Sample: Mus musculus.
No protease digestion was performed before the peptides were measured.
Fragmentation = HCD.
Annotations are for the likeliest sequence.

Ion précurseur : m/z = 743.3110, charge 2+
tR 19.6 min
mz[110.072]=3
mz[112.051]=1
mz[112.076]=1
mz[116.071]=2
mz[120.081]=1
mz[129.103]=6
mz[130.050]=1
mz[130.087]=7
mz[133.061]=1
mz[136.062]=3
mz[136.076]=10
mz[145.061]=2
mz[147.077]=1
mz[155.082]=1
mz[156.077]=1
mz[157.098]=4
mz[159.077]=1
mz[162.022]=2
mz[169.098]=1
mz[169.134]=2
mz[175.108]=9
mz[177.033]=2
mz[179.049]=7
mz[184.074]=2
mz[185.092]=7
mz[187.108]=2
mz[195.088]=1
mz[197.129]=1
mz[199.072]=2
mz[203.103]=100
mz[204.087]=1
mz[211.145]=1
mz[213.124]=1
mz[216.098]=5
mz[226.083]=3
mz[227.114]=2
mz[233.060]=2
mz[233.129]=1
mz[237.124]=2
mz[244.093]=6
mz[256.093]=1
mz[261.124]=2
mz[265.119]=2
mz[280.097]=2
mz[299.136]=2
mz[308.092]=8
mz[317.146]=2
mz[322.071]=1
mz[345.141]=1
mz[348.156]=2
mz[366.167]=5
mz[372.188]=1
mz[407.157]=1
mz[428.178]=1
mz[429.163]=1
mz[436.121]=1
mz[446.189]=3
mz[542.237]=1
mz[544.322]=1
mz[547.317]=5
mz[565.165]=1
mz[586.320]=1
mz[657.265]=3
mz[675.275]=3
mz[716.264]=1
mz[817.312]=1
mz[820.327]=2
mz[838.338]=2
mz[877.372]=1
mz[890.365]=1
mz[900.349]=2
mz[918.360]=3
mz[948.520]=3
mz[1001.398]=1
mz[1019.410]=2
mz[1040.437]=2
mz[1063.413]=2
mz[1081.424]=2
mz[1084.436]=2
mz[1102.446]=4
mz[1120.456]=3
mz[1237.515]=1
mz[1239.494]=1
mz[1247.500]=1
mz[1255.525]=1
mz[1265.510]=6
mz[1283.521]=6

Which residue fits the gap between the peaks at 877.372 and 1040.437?
The step is 163.065; tyrosine (Y) has residue mass 163.063 and matches it.

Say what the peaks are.
366.167 = y3 +YPS; 877.372 = y8; 1040.437 = y9 +Y; 203.103 = b2 +TT; 317.146 = b3 +N; 446.189 = b4 +E; 918.360 = b8; 1019.410 = b9 +T; 1120.456 = b10 +T; 1283.521 = b11 +Y; 348.156 = y3-18; 185.092 = b2-18; 299.136 = b3-18; 428.178 = b4-18; 429.163 = b4-17; 900.349 = b8-18; 1001.398 = b9-18; 1102.446 = b10-18; 1265.510 = b11-18; 175.108 = a2; 890.365 = a8; 1255.525 = a11; 195.088 = internal GH; 216.098 = internal TN; 226.083 = internal NE-18; 233.129 = internal YP-28; 237.124 = internal TY-28; 244.093 = internal NE; 261.124 = internal YP; 265.119 = internal TY; 345.141 = internal TNE; 407.157 = internal NEY; 110.072 = imm H; 136.076 = imm Y

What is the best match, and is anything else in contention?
{"TTNEYDGHTTYPS": 0.99}

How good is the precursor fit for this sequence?
The calculated m/z is 743.3101, so the error is +1.3 ppm.

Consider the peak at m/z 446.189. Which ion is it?
That peak, m/z 446.189, is b4: the first 4 residues (TTNE), charge 1+.